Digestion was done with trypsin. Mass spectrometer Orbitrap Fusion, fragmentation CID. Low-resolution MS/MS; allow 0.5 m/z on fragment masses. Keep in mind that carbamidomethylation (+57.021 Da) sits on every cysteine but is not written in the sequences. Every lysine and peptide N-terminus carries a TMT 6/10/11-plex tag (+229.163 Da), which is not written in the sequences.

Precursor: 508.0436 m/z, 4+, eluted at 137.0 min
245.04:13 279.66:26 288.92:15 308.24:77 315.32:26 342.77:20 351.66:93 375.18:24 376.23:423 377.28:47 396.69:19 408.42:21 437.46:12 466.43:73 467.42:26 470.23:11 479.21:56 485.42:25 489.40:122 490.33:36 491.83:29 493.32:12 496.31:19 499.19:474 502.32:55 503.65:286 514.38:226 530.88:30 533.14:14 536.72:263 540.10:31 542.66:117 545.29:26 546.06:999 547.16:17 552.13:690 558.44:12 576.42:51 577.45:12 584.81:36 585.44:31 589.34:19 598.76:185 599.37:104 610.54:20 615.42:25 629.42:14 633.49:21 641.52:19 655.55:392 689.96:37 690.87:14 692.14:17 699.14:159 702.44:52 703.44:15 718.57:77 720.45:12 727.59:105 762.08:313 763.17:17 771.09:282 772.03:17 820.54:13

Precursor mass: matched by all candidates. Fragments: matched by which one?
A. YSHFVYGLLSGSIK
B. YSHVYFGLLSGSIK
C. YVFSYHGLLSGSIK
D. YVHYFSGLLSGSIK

The peptide is YVHYFSGLLSGSIK (D). Matches among the b and y ions: 15 for A, 15 for B, 16 for C and 20 for D.

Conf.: very high, 99%
Interpreted peaks: 315.32 [b3++]; 376.23 [y1]; 377.28 [y1 13C]; 489.40 [y2]; 490.33 [y2 13C]; 502.32 [y8++]; 503.65 [precursor-H2O++++]; 542.66 [b7++]; 546.06 [y9++]; 576.42 [y3]; 577.45 [y3 13C]; 598.76 [b8++]; 615.42 [y4-H2O]; 633.49 [y4]; 655.55 [b9++]; 699.14 [b10++]; 702.44 [y5-H2O]; 703.44 [y5-H2O 13C]; 727.59 [b11++]; 762.08 [b12-H2O++]; 771.09 [b12++]